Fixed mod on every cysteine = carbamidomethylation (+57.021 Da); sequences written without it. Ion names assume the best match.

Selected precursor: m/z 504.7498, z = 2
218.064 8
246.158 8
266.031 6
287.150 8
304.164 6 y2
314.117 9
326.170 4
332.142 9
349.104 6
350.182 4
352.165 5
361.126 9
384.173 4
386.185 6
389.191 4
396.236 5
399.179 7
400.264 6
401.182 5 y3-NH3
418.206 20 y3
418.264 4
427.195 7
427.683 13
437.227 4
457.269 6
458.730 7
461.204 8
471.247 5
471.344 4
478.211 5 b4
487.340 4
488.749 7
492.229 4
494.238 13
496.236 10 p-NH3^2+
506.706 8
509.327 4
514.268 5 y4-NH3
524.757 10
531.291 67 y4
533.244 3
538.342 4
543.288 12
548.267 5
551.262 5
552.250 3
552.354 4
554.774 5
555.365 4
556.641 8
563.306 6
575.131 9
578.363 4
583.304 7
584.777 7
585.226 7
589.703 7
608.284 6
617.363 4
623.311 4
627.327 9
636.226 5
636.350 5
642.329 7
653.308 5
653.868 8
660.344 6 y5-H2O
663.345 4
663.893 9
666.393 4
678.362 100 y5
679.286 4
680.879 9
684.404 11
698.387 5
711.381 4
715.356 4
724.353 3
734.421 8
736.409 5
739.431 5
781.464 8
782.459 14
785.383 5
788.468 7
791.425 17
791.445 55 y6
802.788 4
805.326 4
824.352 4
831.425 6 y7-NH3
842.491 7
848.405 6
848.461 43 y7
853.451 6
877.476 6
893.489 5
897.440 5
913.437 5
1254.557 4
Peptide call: CGLFINER 99%
PTMs: only the fixed ones; Chemical formula: C43H69N13O13S; Monoisotopic mass: 1007.4859 Da; Share of listed intensity explained: 37%; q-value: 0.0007; Measured neutral mass: 1007.485 Da; Order not fixed by the main ion series: E7-R8

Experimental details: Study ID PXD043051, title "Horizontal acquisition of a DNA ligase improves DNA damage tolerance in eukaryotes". Taxon: Adineta vaga. Experimental condition: material: whole animal soluble protein extract. Digestion protease: trypsin. The mass spectrometer was timsTOF Pro.